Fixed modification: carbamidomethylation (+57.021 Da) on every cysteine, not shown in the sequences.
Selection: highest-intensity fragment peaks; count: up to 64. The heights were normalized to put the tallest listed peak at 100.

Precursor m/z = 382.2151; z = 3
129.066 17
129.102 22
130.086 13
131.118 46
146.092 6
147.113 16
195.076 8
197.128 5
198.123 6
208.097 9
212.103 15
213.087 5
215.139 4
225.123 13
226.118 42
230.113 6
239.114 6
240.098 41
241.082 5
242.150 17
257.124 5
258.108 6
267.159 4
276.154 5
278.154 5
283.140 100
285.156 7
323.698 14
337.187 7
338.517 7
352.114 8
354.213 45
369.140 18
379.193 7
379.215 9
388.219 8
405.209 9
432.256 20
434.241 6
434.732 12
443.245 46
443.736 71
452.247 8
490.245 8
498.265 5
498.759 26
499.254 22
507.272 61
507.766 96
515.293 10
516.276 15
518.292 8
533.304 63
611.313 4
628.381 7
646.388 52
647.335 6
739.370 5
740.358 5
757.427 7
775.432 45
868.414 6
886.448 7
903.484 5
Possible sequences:
  LQQELTREK, secure
Molecular formula: C48H85N15O17 | Backbone bonds with an ion: 8 of 8 | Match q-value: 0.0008 | Source protein: Rho-associated protein kinase let-502 (LOC113493196, A0A7E5VF05) | Residues: 1027-1035 | Residues the ladder does not order: none
Fragment matches:
- 129.102: y1-H2O
- 130.086: y1-NH3
- 147.113: y1
- 197.128: int(LT-H2O)
- 215.139: int(LT)
- 225.123: b2-NH3
- 230.113: int(QE-CO)
- 240.098: int(QE-H2O)
- 242.150: b2
- 257.124: int(QQ)
- 258.108: int(QE)
- 267.159: y4²⁺
- 276.154: y2
- 323.698: y5²⁺
- 379.215: y6-H2O²⁺
- 388.219: y6²⁺
- 432.256: y3
- 443.245: y7-H2O²⁺
- 443.736: y7-NH3²⁺
- 452.247: y7²⁺
- 499.254: b4
- 507.272: y8-H2O²⁺
- 507.766: y8-NH3²⁺
- 515.293: y4-H2O
- 516.276: y8²⁺
- 533.304: y4
- 628.381: y5-H2O
- 646.388: y5
- 757.427: y6-H2O
- 775.432: y6
- 903.484: y7

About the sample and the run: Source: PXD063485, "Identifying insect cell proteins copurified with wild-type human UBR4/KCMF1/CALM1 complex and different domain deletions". Organism of origin: Trichoplusia ni. Sample details: strain: High Five cells; material: purified recombinant human UBR4/KCMF1/CALM1 complex with copurified insect proteins; extract: HisTrap affinity and size-exclusion purification. Proteins were digested with trypsin. Data were collected with HCD fragmentation on Orbitrap Exploris 480.